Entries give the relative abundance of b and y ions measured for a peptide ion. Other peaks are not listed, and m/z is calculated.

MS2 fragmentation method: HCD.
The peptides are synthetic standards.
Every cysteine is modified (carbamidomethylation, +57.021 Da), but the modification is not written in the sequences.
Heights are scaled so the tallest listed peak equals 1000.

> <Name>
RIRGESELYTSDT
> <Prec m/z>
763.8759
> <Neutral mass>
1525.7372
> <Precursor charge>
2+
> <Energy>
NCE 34
| m/z (Th) | height | label |
| :--- | :--- | :--- |
| 120.066 | 38 | y1 |
| 235.092 | 73 | y2 |
| 270.192 | 7 | b2 |
| 322.124 | 32 | y3 |
| 350.198 | 22 | b6^2 |
| 414.720 | 336 | b7^2 |
| 423.172 | 24 | y4 |
| 426.294 | 38 | b3 |
| 471.262 | 160 | b8^2 |
| 483.315 | 16 | b4 |
| 552.793 | 197 | b9^2 |
| 603.317 | 114 | b10^2 |
| 612.358 | 30 | b5 |
| 646.833 | 89 | b11^2 |
| 704.347 | 1000 | b12^2 |
| 828.432 | 24 | b7 |
| 941.516 | 29 | b8 |
| 1104.580 | 19 | b9 |
| 1370.643 | 9 | y12 |
END

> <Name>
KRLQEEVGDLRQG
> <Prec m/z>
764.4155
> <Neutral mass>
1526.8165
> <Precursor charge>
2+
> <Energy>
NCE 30
| m/z (Th) | height | label |
| :--- | :--- | :--- |
| 204.098 | 29 | y2 |
| 285.203 | 39 | b2 |
| 360.199 | 16 | y3 |
| 398.287 | 7 | b3 |
| 473.283 | 1000 | y4 |
| 526.346 | 10 | b4 |
| 528.278 | 22 | b9^2 |
| 588.310 | 12 | y5 |
| 645.331 | 25 | y6 |
| 655.389 | 47 | b5 |
| 662.870 | 163 | b11^2 |
| 700.368 | 52 | y12^2 |
| 726.900 | 53 | b12^2 |
| 744.400 | 78 | y7 |
| 784.431 | 63 | b6 |
| 873.442 | 49 | y8 |
| 883.500 | 20 | b7 |
| 940.521 | 9 | b8 |
| 1002.485 | 17 | y9 |
| 1055.548 | 559 | b9 |
| 1130.544 | 18 | y10 |
| 1168.632 | 15 | b10 |
| 1243.628 | 41 | y11 |
END

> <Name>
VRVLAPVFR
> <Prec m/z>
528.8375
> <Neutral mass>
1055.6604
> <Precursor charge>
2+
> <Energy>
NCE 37
| m/z (Th) | height | label |
| :--- | :--- | :--- |
| 175.119 | 1000 | y1 |
| 256.177 | 312 | b2 |
| 259.658 | 16 | y4^2 |
| 270.187 | 39 | b5^2 |
| 318.713 | 186 | b6^2 |
| 322.187 | 78 | y2 |
| 355.245 | 51 | b3 |
| 468.329 | 81 | b4 |
| 479.303 | 147 | y8^2 |
| 518.309 | 491 | y4 |
| 539.366 | 667 | b5 |
| 589.346 | 477 | y5 |
| 636.419 | 54 | b6 |
| 702.430 | 595 | y6 |
| 735.488 | 573 | b7 |
| 801.498 | 914 | y7 |
| 882.556 | 198 | b8 |
END

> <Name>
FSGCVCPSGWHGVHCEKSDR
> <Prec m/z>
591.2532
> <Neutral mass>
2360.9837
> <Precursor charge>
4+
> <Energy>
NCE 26
| m/z (Th) | height | label |
| :--- | :--- | :--- |
| 169.096 | 14 | y4^3 |
| 175.119 | 67 | y1 |
| 235.108 | 213 | b2 |
| 452.160 | 58 | b4 |
| 505.273 | 15 | y4 |
| 544.251 | 57 | y9^2 |
| 551.251 | 337 | y14^3 |
| 604.595 | 502 | y15^3 |
| 612.781 | 85 | y10^2 |
| 637.618 | 144 | y16^3 |
| 690.961 | 140 | y17^3 |
| 691.622 | 81 | b18^3 |
| 705.820 | 24 | y11^2 |
| 709.968 | 640 | y18^3 |
| 734.331 | 66 | y12^2 |
| 738.979 | 344 | y19^3 |
| 777.847 | 70 | y13^2 |
| 826.373 | 1000 | y14^2 |
| 906.389 | 353 | y15^2 |
| 955.923 | 166 | y16^2 |
END

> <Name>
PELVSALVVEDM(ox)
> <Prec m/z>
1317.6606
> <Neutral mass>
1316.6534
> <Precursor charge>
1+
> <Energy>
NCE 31
| m/z (Th) | height | label |
| :--- | :--- | :--- |
| 166.053 | 85 | y1 |
| 227.103 | 343 | b2 |
| 281.080 | 136 | y2 |
| 340.187 | 946 | b3 |
| 410.123 | 43 | y3 |
| 439.255 | 734 | b4 |
| 509.191 | 139 | y4 |
| 526.287 | 163 | b5 |
| 597.324 | 658 | b6 |
| 608.260 | 43 | y5 |
| 710.408 | 1000 | b7 |
| 721.344 | 53 | y6 |
| 809.477 | 584 | b8 |
| 908.545 | 140 | b9 |
END